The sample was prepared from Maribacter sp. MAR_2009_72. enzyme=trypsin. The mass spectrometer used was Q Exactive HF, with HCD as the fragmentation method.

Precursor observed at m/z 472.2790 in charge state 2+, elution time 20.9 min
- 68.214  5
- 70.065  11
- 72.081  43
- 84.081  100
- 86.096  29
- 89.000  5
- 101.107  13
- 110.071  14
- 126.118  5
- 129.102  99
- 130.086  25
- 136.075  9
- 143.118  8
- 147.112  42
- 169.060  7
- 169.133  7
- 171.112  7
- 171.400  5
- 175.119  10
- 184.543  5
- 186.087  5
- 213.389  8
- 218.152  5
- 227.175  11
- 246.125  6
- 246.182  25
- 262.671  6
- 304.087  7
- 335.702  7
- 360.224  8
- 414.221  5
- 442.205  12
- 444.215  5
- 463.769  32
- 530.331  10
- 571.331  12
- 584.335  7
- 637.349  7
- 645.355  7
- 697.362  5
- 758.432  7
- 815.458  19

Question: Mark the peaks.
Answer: {"y1": 147.112, "y2": 246.182, "y3": 360.224, "y5": 530.331, "y6": 645.355, "y7": 758.432, "y8": 815.458, "b6": 584.335, "y1-H2O": 129.102, "y1-NH3": 130.086, "a1": 101.107, "parent-NH3^2": 463.769, "GL-CO internal": 143.118, "GL internal": 171.112, "imm. V": 72.081, "imm. K-NH3": 84.081, "imm. L/I": 86.096}

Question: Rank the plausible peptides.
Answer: KGLN(+0.98)AVNVK - almost certain